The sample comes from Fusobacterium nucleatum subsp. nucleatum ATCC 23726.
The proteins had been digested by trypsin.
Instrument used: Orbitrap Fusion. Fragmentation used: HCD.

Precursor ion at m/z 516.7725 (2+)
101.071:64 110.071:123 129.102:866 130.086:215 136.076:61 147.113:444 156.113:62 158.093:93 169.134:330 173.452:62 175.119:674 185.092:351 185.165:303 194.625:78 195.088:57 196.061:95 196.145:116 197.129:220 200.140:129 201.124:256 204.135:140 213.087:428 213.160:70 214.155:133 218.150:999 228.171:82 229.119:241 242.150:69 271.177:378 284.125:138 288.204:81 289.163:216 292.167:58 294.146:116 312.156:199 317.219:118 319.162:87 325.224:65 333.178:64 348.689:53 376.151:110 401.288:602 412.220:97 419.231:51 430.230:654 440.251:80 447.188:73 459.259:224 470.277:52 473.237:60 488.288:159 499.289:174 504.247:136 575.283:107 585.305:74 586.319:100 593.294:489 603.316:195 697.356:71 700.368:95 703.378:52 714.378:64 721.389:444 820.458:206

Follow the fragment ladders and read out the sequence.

From precursor m/z 516.7725 and charge 2+, the neutral mass comes to 1031.530 Da.

y ladder as read from the C-terminus, with water plus a proton (19.018) as the base:
y1 147.113: +128.095 = K
y2 218.150: +71.037 = A
y3 333.178: +115.028 = D
y4 430.230: +97.052 = P
y5 593.294: +163.064 = Y
y6 721.389: +128.095 = K
y7 820.458: +99.069 = V
Interval from the last y ion to the full peptide (MH+): 212.08 = possibly D + P (order not shown)

Series: b; read from: N-terminus; start: a proton (1.007):
b2 213.087: +212.080 = possibly D + P (order not shown)
b3 312.156: +99.069 = V
b4 440.251: +128.095 = K
b5 603.316: +163.065 = Y
b6 700.368: +97.052 = P
Delta mass, final b ion to full peptide (MH+ minus water): 314.16 = possibly K + W (order not shown)

So far the sequence reads {212.080}VKYPDAK, with masses in place of the unread parts.

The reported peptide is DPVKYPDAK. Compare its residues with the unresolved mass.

The gap of 212.080 is DP, calculated 212.080.
The peptide's calculated mass is 1031.529 Da.

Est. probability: 0.99
Annotated peaks: 129.102 y1-H2O, 130.086 y1-NH3, 136.076 Y immonium, 147.113 y1, 169.134 internal PV-CO, 185.092 a2, 197.129 internal PV, 200.140 y2-H2O, 201.124 y2-NH3, 213.087 b2, 218.150 y2, 228.171 internal VK, 284.125 internal PDA, 292.167 internal KY, 294.146 b3-H2O, 312.156 b3, 325.224 internal PVK, 333.178 y3, 376.151 internal YPD, 412.220 y4-H2O, 430.230 y4, 440.251 b4, 447.188 internal YPDA, 459.259 y8^2, 488.288 internal PVKY, 504.247 internal KYPD, 575.283 y5-H2O, 585.305 b5-H2O, 593.294 y5, 603.316 b5, 700.368 b6, 703.378 y6-H2O, 721.389 y6, 820.458 y7